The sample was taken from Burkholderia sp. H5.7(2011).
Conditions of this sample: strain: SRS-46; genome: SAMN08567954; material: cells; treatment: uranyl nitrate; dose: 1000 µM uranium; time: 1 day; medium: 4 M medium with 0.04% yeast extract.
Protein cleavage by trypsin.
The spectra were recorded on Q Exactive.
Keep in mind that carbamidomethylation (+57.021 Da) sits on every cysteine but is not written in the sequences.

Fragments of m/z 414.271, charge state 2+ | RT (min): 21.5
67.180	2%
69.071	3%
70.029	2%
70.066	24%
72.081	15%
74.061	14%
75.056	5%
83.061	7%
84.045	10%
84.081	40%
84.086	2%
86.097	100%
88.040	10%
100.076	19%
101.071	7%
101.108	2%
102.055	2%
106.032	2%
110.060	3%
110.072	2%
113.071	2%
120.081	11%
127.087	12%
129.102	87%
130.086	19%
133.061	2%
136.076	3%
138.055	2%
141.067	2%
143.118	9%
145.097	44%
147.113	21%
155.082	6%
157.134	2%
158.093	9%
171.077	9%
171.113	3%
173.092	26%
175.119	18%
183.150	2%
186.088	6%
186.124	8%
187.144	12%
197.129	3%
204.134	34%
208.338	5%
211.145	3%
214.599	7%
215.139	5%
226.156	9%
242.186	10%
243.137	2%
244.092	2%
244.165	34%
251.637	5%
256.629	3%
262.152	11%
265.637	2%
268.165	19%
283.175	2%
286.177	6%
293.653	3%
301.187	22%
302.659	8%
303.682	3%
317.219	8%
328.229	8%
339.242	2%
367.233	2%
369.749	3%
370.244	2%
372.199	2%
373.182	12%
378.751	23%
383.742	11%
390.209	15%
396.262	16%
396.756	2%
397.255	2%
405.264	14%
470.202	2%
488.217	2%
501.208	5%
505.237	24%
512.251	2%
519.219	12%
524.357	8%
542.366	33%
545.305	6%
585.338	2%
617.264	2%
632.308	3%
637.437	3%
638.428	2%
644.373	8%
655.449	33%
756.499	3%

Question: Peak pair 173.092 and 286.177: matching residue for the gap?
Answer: With a residue mass of 113.084, leucine or isoleucine (L/I) matches the gap of 113.085.

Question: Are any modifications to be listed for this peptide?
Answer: No, nothing to report.

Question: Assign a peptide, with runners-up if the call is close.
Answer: ATLKPLGK, 0.99

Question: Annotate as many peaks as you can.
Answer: y1 147.113; y2 204.134; y3 317.219; y5 542.366; y6 655.449; y6^2 328.229; y7 756.499; y7^2 378.751; b2 173.092; b3 286.177; y1-H2O 129.102; y1-NH3 130.086; y2-H2O 186.124; y6-NH3 638.428; y7-H2O^2 369.749; b2-H2O 155.082; b3-H2O 268.165; b4-H2O 396.262; a2 145.097; precursor-H2O^2 405.264; internal LG-CO 143.118; internal LG 171.113; internal PL-CO 183.150; internal TL-CO 187.144; internal TL-H2O 197.129; internal PL 211.145; internal TL 215.139; internal KP 226.156; internal LK 242.186; imm P 70.066; imm T 74.061; imm K-NH3 84.081; imm L/I 86.097; imm K 101.108

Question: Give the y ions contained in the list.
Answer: y1, y2, y3, y5, y6 and y7.

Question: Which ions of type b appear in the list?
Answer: b2 and b3.

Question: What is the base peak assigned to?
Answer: At m/z 86.097: imm L/I, corresponding to the immonium ion of leucine or isoleucine.